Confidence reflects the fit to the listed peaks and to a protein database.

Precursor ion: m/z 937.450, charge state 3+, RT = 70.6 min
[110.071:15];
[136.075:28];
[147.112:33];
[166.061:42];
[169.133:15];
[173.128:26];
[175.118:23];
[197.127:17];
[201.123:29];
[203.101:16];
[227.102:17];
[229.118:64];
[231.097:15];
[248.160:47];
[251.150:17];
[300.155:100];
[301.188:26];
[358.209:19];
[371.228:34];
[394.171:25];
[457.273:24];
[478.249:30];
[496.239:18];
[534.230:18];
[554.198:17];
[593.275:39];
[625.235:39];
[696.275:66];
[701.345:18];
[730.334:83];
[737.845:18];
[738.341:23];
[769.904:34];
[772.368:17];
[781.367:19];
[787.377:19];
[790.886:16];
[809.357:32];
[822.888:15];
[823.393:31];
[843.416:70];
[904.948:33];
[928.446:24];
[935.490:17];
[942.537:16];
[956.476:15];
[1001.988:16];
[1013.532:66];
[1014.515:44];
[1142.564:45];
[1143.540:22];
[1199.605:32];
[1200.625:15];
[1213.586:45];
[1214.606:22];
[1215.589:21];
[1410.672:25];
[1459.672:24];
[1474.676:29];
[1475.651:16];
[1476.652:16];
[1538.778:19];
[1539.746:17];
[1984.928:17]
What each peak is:
y1+ +K	147.112
y3+ +PG	301.188
y4+ +G	358.209
y5+ +V	457.273
y7+ +ED	701.345
y9+ +LK	942.537
y12+ +GEA	1199.605
y15+ +PEI	1538.778
y15++	769.904
b1+ +[+27.9949]-H	166.061
b3+ +ID	394.171
b4+ +C[+57.0215]	554.198
b5+ +A	625.235
b6+ +A	696.275
b7+ +I	809.357
y19-NH3+	1984.928
a2+	251.150
a7+	781.367
int. EIG	300.155
int. LKE	371.228
H immonium	110.071
Y immonium	136.075
Proposed peptide: [+27.9949]-HIDC[+57.0215]AAIYGNEPEIGEALKEDVGPGK 0.90
Modifications: formylation on the N-terminus and carbamidomethylation on C4
Molecular formula: C121H188N32O43S
Theoretical neutral mass: 2809.3229 Da
Matched intensity: 36%
Bond coverage: 14 of 25
From protein: Aldo-keto reductase family 1 member A1 (AKR1A1, P14550)
Organism: Homo sapiens
Observed mass: 2809.328 Da
Order not shown by the fragments: I2-D3, Y8-E11, P12-I14, G15-A17, L18-K19, E20-D21, P24-G25

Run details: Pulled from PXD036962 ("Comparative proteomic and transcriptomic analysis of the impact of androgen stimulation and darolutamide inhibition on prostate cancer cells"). The sample under study is from Homo sapiens. Recorded for this sample: strain: VCaP; material: prostate cancer cell line. Peptides were generated by digestion with trypsin. Peptides were fragmented with HCD and the spectra were recorded on Q Exactive Plus.